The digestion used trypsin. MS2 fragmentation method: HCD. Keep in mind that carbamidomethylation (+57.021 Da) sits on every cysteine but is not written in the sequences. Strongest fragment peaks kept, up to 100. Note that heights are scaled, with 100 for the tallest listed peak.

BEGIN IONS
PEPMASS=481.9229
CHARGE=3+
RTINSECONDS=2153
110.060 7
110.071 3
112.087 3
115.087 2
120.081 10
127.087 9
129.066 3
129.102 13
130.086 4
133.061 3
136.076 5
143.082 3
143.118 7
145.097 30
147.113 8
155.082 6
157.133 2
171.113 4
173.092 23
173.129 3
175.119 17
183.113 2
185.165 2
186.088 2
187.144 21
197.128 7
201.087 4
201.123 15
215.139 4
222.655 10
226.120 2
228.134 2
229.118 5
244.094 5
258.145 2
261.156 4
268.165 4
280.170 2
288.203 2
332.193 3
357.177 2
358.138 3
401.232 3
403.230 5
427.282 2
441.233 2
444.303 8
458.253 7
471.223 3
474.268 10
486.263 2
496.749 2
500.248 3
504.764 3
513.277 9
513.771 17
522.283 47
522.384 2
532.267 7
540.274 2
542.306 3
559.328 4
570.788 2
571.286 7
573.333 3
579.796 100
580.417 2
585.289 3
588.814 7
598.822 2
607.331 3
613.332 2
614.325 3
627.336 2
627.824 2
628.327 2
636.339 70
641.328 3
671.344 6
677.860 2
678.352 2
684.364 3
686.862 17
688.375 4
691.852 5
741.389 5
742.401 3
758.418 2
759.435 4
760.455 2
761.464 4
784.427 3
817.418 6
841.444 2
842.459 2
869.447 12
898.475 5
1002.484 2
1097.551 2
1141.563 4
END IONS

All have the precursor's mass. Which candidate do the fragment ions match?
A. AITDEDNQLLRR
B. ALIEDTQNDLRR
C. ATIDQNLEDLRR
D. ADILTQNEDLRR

Best fit: C
Matching the b and y ions to the spectrum gives 6 for A, 6 for B, 13 for C and 7 for D.

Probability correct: 99%
Matched peaks:
mz,ion
175.119,y1 +R
444.303,y3 +LR
222.655,y3++
559.328,y4 +D
280.170,y4++
688.375,y5 +E
401.232,y6++ +L
458.253,y7++ +N
522.283,y8++ +Q
579.796,y9++ +D
636.339,y10++ +I
686.862,y11++ +T
173.092,b2 +AT
427.282,y3-NH3
542.306,y4-NH3
671.344,y5-NH3
784.427,y6-NH3
898.475,y7-NH3
513.277,y8-H2O++
513.771,y8-NH3++
1141.563,y9-NH3
570.788,y9-H2O++
571.286,y9-NH3++
627.336,y10-H2O++
627.824,y10-NH3++
677.860,y11-H2O++
678.352,y11-NH3++
155.082,b2-H2O
268.165,b3-H2O
145.097,a2
187.144,internal TI-CO
197.128,internal TI-H2O
215.139,internal TI
228.134,internal NL
244.094,internal DQ
357.177,internal IDQ
358.138,internal DQN
471.223,internal IDQN
112.087,R-NH3 immonium
628.327,y10-NH3++ iso1
Looks chimeric with: DLDRIAGQVAAANK (3+, m/z 481.26): y1 147.113, b2 229.118, y2 261.156, y3 332.193, y4 403.230, y5 474.268, b4 500.248, y6 573.333, b5 613.332, b6 684.364, b7 741.389, y8 758.418, b8 869.447